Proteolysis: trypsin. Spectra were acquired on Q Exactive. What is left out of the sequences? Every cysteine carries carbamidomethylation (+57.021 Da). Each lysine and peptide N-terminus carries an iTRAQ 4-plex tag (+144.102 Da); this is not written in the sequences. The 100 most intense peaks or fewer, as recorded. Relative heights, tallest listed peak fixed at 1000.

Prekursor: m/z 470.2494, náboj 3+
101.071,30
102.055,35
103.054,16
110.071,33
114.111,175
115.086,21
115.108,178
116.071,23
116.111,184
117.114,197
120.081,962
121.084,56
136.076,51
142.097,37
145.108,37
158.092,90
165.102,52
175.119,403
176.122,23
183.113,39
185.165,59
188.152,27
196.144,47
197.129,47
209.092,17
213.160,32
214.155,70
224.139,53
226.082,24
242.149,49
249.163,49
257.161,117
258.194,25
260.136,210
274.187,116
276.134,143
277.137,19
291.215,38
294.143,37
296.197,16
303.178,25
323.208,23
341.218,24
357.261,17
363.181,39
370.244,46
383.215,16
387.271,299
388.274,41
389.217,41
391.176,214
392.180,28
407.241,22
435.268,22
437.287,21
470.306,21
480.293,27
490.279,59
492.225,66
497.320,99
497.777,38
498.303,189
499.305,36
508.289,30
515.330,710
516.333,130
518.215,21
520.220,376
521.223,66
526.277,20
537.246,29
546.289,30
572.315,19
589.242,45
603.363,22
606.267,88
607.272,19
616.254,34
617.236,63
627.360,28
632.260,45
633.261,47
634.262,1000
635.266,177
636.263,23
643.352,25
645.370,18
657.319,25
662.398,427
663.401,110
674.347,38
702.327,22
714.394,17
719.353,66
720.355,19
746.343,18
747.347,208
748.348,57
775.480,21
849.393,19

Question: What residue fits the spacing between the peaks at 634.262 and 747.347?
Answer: Between the peaks lies a gap of 113.085, matching leucine or isoleucine (L/I), for which the residue mass is 113.084.

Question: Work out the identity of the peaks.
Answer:
y1 175.119
y2 274.187
y3 387.271
y4 515.330
y5 662.398
y6 775.480
b1 260.136
b2 391.176
b3 520.220
b4 634.262
b5 747.347
y1-NH3 158.092
y2-NH3 257.161
y3-NH3 370.244
y4-H2O 497.320
y4-NH3 498.303
y5-NH3 645.370
b4-H2O 616.254
b4-NH3 617.236
a2 363.181
a3 492.225
a4 606.267
a5 719.353
int LV-CO 185.165
int LV 213.160
int QL-CO 214.155
int QL 242.149
int FQ 276.134
int QLV 341.218
int LFQ 389.217
imm Q 101.071
imm E 102.055
imm F 120.081
intact tag 145.108
reporter 114.111
reporter 115.108
reporter 116.111
reporter 117.114
imm F 13C 121.084
y1 13C 176.122
int FQ 13C 277.137
y3 13C 388.274
b2 13C 392.180
y4-NH3 13C 499.305
y4 13C 516.333
b3 13C 521.223
a4 13C 607.272
b4 13C 635.266
y5 13C 663.401
a5 13C 720.355
b5 13C 748.348

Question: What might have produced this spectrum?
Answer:
* DMENLFQLVR | firm

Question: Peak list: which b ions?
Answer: b1, b2, b3, b4 and b5.

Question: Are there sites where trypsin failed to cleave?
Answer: Missed cleavages: none.

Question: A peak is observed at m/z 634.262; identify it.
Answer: m/z 634.262 corresponds to b4, i.e. the first 4 residues (DMEN), charge 1+.